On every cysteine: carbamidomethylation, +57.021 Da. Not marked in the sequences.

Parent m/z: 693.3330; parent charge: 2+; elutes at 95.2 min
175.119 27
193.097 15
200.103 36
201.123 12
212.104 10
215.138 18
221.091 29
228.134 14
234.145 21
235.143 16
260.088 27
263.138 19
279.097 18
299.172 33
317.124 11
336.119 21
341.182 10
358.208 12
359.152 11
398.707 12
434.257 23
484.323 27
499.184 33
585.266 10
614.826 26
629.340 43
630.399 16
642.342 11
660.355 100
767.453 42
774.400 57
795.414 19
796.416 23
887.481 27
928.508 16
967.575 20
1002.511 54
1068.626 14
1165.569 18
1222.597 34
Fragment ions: 234.145 y2 +SK, 434.257 y4 +SI, 660.355 y6 +PE, 774.400 y7 +N, 887.481 y8 +I, 1002.511 y9 +D, 1165.569 y10 +Y, 1222.597 y11 +G, 221.091 b2 +YG, 499.184 b4 +YD, 642.342 y6-H2O, 193.097 a2, 201.123 internal-SI, 212.104 internal-NP, 228.134 internal-IN, 279.097 internal-YD, 336.119 internal-GYD
Peptide: YGYDINPESISK
Probability correct: 99%
Mods: none; Formula: C62H92N14O22; Calculated monoisotopic mass: 1384.6511 Da; Precursor error: +0.3 ppm; Intensity explained: 50%; Bonds covered: 8 of 11; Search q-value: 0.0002; Protein: prephenate dehydrogenase (tyrA, O67636); Taxon: Aquifex aeolicus; Cleavage: one end was not made by the enzyme

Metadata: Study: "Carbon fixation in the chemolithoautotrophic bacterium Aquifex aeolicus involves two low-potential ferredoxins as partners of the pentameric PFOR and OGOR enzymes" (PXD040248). The sample originates from Aquifex aeolicus. Cells lysed, total soluble and membrane proteins solubilised in 5% SDS, trypsin digested on S-Trap micro columns; nano-LC C18 (EASY-spray) on Q Exactive Plus, top-10 data-dependent acquisition, Proteome Discoverer/Sequest search. Sample conditions: strain: VF5; material: cells; medium: SME mineral medium with thiosulfate under H2/CO2; time: late exponential phase; extract: total protein extract (5% SDS), S-Trap digestion. Proteins were proteolysed with trypsin. The technique used to fragment the peptides was HCD.